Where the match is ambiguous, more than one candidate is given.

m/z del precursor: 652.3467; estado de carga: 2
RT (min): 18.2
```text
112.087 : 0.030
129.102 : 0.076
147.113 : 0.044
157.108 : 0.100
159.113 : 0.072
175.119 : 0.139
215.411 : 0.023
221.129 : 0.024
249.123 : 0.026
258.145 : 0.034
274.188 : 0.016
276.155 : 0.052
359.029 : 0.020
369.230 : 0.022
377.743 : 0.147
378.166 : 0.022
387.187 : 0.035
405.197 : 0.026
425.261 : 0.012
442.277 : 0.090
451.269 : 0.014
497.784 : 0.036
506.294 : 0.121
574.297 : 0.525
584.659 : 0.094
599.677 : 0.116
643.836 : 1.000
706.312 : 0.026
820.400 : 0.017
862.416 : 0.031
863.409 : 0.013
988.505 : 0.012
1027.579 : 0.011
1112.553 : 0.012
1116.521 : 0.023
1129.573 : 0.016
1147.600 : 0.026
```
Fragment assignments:
175.119: y_1
274.188: y_2
442.277: y_4
377.743: y_6++
506.294: y_8++
706.312: b_5
862.416: b_6
1129.573: b_9
157.108: y_1-H2O
369.230: y_6-NH3++
497.784: y_8-NH3++
1112.553: b_9-NH3
643.836: prec-NH3++
112.087: Imm-R-NH3
Proposed peptide: YEQERRPAVR
Reliability: 0.99
Runners-up: none close
Chemical formula: C55H90N20O17
Monoisotopic mass: 1302.6793 Da
Error: -0.3 ppm
Matched intensity: 58%
Cleavages seen: 6 of 9
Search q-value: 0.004
From protein: Scaffold attachment factor B1 (Safb, D3YXK2)
Protein positions: 723-732

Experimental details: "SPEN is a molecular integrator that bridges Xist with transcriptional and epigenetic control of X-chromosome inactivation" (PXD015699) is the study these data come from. Species sampled: Mus musculus. Sample conditions: material: nuclear extract; extract: GFP-trap immunoprecipitate. Proteins were proteolysed with trypsin. Fragment spectra were generated by HCD and measured on Q Exactive HF-X.